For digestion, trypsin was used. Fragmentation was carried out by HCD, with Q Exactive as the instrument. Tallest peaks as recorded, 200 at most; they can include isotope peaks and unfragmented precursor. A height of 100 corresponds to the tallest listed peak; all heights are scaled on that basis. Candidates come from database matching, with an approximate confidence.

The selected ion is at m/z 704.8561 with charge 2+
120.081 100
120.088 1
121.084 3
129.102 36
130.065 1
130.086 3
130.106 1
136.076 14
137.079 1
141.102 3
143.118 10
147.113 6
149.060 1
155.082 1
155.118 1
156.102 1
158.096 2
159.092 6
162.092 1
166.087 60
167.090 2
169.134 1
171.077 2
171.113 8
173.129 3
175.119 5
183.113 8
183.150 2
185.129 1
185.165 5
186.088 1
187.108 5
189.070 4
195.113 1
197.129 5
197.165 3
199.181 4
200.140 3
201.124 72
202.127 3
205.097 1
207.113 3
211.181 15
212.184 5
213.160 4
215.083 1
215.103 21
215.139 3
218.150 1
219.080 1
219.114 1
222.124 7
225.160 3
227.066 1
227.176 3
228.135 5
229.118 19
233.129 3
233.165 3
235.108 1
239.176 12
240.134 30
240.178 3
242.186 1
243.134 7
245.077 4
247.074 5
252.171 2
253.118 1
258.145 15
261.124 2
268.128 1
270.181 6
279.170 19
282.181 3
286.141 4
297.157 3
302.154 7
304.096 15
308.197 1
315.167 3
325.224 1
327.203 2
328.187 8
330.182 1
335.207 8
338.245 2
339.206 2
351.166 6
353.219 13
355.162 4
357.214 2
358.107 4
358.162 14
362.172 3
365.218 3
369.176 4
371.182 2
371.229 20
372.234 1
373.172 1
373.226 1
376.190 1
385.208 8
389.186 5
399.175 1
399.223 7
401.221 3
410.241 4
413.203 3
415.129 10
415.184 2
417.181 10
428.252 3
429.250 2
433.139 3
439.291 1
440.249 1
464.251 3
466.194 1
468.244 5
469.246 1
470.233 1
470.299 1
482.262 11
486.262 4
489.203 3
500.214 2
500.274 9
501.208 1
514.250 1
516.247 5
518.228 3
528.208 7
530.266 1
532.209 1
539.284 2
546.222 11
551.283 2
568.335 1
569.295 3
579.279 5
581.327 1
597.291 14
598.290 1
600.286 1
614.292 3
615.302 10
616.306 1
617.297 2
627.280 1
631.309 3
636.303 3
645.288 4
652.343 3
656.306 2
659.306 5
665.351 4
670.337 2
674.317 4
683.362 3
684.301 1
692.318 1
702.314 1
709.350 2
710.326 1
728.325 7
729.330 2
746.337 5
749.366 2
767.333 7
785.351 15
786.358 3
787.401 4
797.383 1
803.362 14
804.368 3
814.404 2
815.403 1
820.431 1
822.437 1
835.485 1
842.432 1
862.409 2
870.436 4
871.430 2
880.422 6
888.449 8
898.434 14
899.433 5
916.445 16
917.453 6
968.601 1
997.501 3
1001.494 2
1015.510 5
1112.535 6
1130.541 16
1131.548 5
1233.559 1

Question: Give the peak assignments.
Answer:
  166.09 y1 +F
  279.17 y2 +L
  258.15 b2 +EK
  371.23 b3 +L
  500.27 b4 +E
  615.30 b5 +D
  746.34 b6 +M
  803.36 b7 +G
  916.45 b8 +L
  1015.51 b9 +V
  1130.54 b10 +D
  376.19 y3-H2O
  240.13 b2-H2O
  353.22 b3-H2O
  482.26 b4-H2O
  597.29 b5-H2O
  728.33 b6-H2O
  785.35 b7-H2O
  898.43 b8-H2O
  997.50 b9-H2O
  1112.54 b10-H2O
  888.45 a8
  143.12 internal-GL-CO
  171.11 internal-GL
  185.17 internal-LV-CO
  187.11 internal-VD-CO
  189.07 internal-MG
  201.12 internal-DL-CO
  213.16 internal-LV
  215.10 internal-VD
  215.14 internal-LE-CO
  219.08 internal-DM-CO
  227.07 internal-ED-H2O
  229.12 internal-DL
  242.19 internal-KL
  243.13 internal-LE
  245.08 internal-ED
  247.07 internal-DM
  270.18 internal-GLV
  302.15 internal-MGL
  304.10 internal-DMG
  328.19 internal-LVD
  358.16 internal-LED
  385.21 internal-GLVD
  401.22 internal-MGLV
  417.18 internal-DMGL
  433.14 internal-EDMG
  489.20 internal-LEDM
  120.08 Imm-F
  121.08 Imm-F M+1
  167.09 y1 M+1
  202.13 internal-DL-CO M+1
  372.23 b3 M+1
  598.29 b5-H2O M+1
  616.31 b5 M+1
  729.33 b6-H2O M+1
  786.36 b7-H2O M+1
  804.37 b7 M+1
  899.43 b8-H2O M+1
  917.45 b8 M+1
  1131.55 b10 M+1

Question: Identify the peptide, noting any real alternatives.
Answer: {"EKLEDMGLVDLF": "99%"}